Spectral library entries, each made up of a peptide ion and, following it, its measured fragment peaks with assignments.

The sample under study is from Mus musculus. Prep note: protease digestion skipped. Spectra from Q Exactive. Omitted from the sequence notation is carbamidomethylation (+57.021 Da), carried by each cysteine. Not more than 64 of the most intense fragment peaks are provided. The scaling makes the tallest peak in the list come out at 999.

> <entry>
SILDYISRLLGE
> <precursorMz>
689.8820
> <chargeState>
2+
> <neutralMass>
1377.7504
[102.055:38] = imm. E, [104.053:45], [106.051:35], [110.072:41], [111.908:35], [120.081:265]
[129.102:237], [130.050:91] = y1-H2O, [133.086:245], [133.549:40], [136.076:239] = imm. Y, [148.060:187] = y1
[155.070:86], [159.092:102], [173.129:999] = a2, [177.111:70], [178.055:44], [187.071:71] = y2-H2O
[199.181:59], [201.123:829] = b2, [205.082:364] = y2, [215.128:784], [226.076:41], [226.117:59]
[229.117:46] = int(LD), [259.154:203], [303.177:334], [314.207:77] = b3, [329.065:105], [347.203:102]
[350.228:67], [379.489:55], [392.178:59] = int(LDY), [396.284:49], [399.802:60], [405.915:55]
[407.656:58], [407.954:57], [411.222:51] = b4-H2O, [463.193:81], [474.048:50], [474.760:115] = b8++
[577.139:61], [671.331:71], [674.385:642] = y6, [787.468:511] = y7, [861.490:101], [930.522:73]
[948.498:308], [950.518:491] = y8, [1061.589:186] = b9, [1065.561:517] = y9, [1161.654:83], [1174.676:140] = b10
[1178.637:810] = y10, [1289.954:93]
Est. probability: 0.99

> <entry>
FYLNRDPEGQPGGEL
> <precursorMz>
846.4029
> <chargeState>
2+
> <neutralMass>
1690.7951
[101.069:22] = imm. Q, [102.055:16] = imm. E, [110.071:23], [120.081:76] = imm. F, [129.102:92], [130.049:20]
[136.075:97] = imm. Y, [147.076:15], [147.112:31], [148.060:17], [155.081:70] = int(PG), [159.075:16] = int(EG-CO)
[187.071:48] = int(EG), [197.128:16], [212.102:86] = int(PGG), [240.097:23], [243.133:60] = y2-H2O, [244.092:52] = int(GGE)
[257.123:24], [258.108:44], [260.196:46], [283.143:110] = a2, [295.139:23], [311.138:71] = b2
[313.149:94], [329.144:17], [331.124:25], [341.144:351] = int(PGGE), [357.174:17] = y4-H2O, [359.155:28]
[375.187:20] = y4, [412.180:16] = int(PEGQ), [426.233:16], [454.228:61] = y5-H2O, [472.239:951] = y5, [694.364:53] = b5
[789.405:27], [809.391:171] = b6, [828.405:16], [837.422:21], [837.907:17], [883.413:39] = y9
[910.437:41], [946.365:19], [1007.492:34] = a8, [1032.554:39], [1035.486:123] = b8, [1059.458:18]
[1092.507:89] = b9, [1109.528:62], [1192.567:262] = a10, [1202.537:23], [1211.513:19], [1220.570:999] = b10
[1222.553:16], [1247.676:58], [1268.589:35] = y12, [1300.566:47], [1374.637:30] = b12, [1381.668:34] = y13
[1431.663:72] = b13, [1560.712:31] = b14, [1690.846:786], [1989.918:24]
Est. probability: 0.99